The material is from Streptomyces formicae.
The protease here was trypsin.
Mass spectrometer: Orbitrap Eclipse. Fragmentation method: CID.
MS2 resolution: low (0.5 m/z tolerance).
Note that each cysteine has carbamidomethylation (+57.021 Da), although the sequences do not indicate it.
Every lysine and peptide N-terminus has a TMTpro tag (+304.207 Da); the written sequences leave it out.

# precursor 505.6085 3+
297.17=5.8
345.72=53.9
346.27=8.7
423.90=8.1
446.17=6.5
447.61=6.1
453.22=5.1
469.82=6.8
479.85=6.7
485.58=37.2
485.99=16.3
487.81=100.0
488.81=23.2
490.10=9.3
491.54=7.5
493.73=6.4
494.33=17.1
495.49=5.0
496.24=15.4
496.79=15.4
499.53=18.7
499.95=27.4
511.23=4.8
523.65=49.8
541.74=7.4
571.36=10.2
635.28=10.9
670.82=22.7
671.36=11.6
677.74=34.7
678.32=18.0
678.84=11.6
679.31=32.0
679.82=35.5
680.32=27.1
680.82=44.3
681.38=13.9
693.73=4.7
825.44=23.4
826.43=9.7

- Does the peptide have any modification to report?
  No, none to report.

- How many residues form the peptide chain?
  It has 11 residues.

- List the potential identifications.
  - GRGDSNIHQAR	99%

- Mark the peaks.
  345.72 (b4²⁺); 825.44 (y7); 670.82 (b10²⁺); 499.53 (y9²⁺); 635.28 (b9²⁺); 571.36 (b8²⁺); 826.43 (y7 isotope); 446.17 (b6²⁺); 493.73 (b7-H2O²⁺); 511.23 (y4)